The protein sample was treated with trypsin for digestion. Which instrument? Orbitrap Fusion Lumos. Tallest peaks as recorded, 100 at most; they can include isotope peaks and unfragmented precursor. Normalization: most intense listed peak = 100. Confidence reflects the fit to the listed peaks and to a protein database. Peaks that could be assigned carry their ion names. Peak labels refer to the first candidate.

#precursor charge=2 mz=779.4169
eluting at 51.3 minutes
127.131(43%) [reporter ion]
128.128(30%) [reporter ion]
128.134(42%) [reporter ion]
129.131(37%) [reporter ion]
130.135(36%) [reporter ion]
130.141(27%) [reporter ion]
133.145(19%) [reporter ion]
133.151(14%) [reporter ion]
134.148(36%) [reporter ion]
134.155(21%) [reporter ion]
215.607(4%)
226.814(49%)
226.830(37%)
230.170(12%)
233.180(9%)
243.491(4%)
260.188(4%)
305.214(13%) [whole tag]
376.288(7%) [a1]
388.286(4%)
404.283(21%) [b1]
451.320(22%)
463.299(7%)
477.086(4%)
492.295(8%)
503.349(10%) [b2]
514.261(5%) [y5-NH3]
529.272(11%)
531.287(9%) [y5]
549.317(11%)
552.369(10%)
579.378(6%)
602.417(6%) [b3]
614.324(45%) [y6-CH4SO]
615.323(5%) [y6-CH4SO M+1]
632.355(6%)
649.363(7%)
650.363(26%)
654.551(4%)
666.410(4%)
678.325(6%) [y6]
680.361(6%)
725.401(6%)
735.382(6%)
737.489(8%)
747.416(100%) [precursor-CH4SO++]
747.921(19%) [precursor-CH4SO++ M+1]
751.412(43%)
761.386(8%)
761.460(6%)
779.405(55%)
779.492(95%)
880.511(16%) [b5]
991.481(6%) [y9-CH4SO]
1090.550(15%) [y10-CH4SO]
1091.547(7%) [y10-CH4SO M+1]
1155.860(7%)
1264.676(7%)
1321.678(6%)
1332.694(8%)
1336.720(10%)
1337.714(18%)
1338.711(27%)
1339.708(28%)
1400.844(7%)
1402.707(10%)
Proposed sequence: [TMTpro]-VVVYDM[Oxidation]PGTTR
Match confidence: probable, 90%
Alternatives: n/a
Modified residues: a TMTpro tag on the N-terminus and oxidation on M6; Formula: C62[13C]7H113N15[15N]2O21S; Calculated monoisotopic mass: 1556.8193 Da; Precursor error: -0.0 ppm; Cleavages seen: 5 of 10; Precursor neutral mass: 1556.819 Da